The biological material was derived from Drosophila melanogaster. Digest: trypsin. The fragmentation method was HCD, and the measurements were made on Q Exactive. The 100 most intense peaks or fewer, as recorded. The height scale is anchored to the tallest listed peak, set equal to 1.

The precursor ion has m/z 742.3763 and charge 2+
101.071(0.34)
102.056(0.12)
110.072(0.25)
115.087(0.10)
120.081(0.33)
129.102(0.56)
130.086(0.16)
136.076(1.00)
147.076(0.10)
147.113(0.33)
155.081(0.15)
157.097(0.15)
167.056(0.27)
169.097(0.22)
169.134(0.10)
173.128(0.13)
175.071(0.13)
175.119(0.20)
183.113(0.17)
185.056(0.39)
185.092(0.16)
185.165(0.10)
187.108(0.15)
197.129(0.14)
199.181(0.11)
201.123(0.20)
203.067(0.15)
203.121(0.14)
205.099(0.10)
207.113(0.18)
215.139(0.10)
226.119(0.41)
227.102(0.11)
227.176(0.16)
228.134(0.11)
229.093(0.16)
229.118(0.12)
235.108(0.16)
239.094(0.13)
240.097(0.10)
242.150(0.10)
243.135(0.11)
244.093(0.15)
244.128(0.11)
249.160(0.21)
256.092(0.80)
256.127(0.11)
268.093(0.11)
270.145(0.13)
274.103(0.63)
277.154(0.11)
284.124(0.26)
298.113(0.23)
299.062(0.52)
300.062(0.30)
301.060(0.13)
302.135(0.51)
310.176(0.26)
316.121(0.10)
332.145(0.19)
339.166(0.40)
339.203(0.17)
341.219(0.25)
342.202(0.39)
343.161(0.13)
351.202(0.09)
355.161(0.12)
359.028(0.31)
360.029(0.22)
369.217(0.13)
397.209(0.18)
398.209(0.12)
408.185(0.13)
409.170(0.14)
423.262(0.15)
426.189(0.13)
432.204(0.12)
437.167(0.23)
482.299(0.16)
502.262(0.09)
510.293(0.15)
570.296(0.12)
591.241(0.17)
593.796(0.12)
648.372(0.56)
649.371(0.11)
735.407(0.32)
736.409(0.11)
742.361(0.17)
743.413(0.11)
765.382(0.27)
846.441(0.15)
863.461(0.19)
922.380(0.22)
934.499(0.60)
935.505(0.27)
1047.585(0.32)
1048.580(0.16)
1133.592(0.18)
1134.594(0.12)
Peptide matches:
1. DSAYLAQSPQLYK: 99%
Modified residues: none
Monoisotopic mass: 1482.7355 Da
Error: +1.7 ppm
Observed mass: 1482.738 Da
Stretches of unproven order: D1-S2, P9-Q10
Assigned peaks:
| m/z | ion |
|---|---|
| 101.071 | Q immonium |
| 129.102 | y1-H2O+ |
| 130.086 | y1-NH3+ |
| 136.076 | Y immonium |
| 147.113 | y1+ |
| 175.071 | a2+ |
| 185.056 | b2-H2O+ |
| 203.067 | b2+ |
| 256.092 | b3-H2O+ |
| 274.103 | b3+ |
| 310.176 | y2+ |
| 339.203 | int(PQL) |
| 409.170 | a4+ |
| 423.262 | y3+ |
| 437.167 | b4+ |
| 502.262 | int(PQLY) |
| 648.372 | y5+ |
| 649.371 | y5+ isotope |
| 735.407 | y6+ |
| 736.409 | y6+ isotope |
| 846.441 | y7-NH3+ |
| 863.461 | y7+ |
| 934.499 | y8+ |
| 935.505 | y8+ isotope |
| 1047.585 | y9+ |
| 1048.580 | y9+ isotope |